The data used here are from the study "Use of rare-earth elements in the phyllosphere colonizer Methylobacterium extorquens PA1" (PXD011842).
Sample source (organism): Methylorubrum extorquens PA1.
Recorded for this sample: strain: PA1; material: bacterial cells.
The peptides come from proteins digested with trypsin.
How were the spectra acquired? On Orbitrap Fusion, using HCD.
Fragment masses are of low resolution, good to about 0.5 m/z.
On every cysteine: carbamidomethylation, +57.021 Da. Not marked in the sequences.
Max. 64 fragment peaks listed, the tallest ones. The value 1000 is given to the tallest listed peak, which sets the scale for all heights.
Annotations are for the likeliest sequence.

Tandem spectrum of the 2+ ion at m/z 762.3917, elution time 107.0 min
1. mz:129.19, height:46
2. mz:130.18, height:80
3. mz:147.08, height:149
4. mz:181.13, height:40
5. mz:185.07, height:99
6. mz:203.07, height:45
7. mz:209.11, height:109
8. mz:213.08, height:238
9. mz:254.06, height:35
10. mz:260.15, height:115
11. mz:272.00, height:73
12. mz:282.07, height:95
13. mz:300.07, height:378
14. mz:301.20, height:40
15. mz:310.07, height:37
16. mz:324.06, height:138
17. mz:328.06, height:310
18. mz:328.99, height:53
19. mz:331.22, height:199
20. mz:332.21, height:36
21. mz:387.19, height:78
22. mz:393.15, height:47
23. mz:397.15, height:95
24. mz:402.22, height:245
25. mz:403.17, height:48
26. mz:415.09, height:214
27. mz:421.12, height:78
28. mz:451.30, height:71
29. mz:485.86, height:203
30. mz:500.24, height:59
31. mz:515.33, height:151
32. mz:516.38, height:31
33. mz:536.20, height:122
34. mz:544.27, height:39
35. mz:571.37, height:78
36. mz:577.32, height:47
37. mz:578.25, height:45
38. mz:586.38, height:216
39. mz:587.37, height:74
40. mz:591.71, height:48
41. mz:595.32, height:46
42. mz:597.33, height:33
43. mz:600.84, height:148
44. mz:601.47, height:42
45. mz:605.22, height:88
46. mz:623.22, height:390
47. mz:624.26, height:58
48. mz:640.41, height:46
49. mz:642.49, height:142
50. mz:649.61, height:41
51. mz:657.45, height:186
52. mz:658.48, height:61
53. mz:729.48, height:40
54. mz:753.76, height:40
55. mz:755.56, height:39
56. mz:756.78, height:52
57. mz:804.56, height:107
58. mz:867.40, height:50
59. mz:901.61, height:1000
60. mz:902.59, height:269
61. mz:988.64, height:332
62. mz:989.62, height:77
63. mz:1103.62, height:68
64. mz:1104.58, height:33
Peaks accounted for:
ion	m/z
y_1	147.08
y_2	260.15
y_3	331.22
y_4	402.22
y_5	515.33
y_6	586.38
y_7	657.45
y_8	804.56
y_9	901.61
y_9++	451.30
y_10	988.64
y_11	1103.62
y_12++	600.84
b_2	209.11
b_3	324.06
b_4	421.12
b_5	536.20
b_6	623.22
b_8	867.40
y_1-H2O	129.19
y_1-NH3	130.18
y_7-NH3	640.41
y_10-H2O++	485.86
b_6-H2O	605.22
a_2	181.13
a_4	393.15
a_6	595.32
y_5 isotope	516.38
y_6 isotope	587.37
b_6 isotope	624.26
y_9 isotope	902.59
y_10 isotope	989.62
Candidates, best first: {"(-17.03)-QPDPDSPFAALAALK": "99%"}
Modified residues: cyclisation to pyroglutamate on the N-terminus
Precursor mass error: +1.4 ppm
Matched intensity: 65%
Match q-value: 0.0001
From protein: Helicase (KEC54_25305, A0AAX3WGI2)
Location: 1111-1125
Observed mass: 1522.769 Da
Residues whose order the peaks leave open: Q1-P2